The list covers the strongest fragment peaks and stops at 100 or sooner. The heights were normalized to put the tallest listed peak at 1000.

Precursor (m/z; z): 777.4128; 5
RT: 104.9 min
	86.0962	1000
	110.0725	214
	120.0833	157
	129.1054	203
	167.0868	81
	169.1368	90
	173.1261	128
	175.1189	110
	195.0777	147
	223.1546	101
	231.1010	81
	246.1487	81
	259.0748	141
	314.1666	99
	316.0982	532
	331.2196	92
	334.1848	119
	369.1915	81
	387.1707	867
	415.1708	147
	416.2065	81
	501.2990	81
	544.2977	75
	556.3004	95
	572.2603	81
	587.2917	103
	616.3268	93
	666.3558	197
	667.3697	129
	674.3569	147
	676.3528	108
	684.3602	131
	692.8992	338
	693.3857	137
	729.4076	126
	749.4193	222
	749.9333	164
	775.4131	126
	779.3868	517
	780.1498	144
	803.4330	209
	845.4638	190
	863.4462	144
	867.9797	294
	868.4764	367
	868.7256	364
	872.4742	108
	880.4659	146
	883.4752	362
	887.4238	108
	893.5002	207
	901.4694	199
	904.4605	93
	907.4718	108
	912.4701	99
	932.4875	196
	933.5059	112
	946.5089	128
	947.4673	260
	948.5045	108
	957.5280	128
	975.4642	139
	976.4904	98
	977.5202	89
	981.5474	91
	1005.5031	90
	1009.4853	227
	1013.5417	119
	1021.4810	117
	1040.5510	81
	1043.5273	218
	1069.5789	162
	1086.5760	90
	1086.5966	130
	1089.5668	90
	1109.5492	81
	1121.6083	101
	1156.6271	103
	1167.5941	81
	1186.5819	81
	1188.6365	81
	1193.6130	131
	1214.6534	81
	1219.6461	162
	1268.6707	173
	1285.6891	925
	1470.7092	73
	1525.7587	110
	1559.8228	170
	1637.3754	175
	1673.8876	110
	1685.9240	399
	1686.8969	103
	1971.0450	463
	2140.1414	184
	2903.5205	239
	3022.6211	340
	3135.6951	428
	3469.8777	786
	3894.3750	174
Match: (pyro)-QM(ox)GVPVHINIEEIRKPELDGMLVAQSVAQQLERR
Match confidence: high
Alternatives: none
Theoretical neutral mass: 3882.0244 Da
Error: +0.8 ppm
Matched intensity: 46%
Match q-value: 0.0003
Identified fragments: 175.1189 = y(1), 331.2196 = y(2), 1086.5966 = y(9), 1214.6534 = y(10), 1285.6891 = y(11), 692.8992 = y(12) 2+, 749.4193 = y(13) 2+, 1685.9240 = y(15), 957.5280 = y(17) 2+, 2140.1414 = y(19), 932.4875 = y(24) 3+, 3022.6211 = y(26), 3135.6951 = y(27), 259.0748 = b(2), 316.0982 = b(3), 415.1708 = b(4), 975.4642 = b(9), 872.4742 = b(15) 2+, 1193.6130 = b(21) 2+, 883.4752 = y(7)-NH3, 981.5474 = y(8)-H2O, 1069.5789 = y(9)-NH3, 1268.6707 = y(11)-NH3, 684.3602 = y(12)-NH3 2+, 948.5045 = y(17)-H2O 2+, 1013.5417 = y(18)-NH3 2+, 1559.8228 = y(27)-NH3 2+, 195.0777 = b(2)-CH4SO, 863.4462 = b(15)-H2O 2+, 912.4701 = b(16)-NH3 2+, 976.4904 = b(17)-H2O 2+, 387.1707 = a(4), 334.1848 = int(PVH), 86.0962 = imm L/I, 110.0725 = imm H

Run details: The sample is from Pseudomonas fluorescens. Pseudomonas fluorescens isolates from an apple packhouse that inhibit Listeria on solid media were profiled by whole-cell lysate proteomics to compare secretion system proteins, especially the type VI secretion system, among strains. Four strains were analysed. Sample details: material: cells; medium: BHI broth; time: 24 h growth; extract: whole-cell lysate, tryptic digest. Proteins were digested with trypsin. The mass spectrometer used for acquisition was TripleTOF 6600.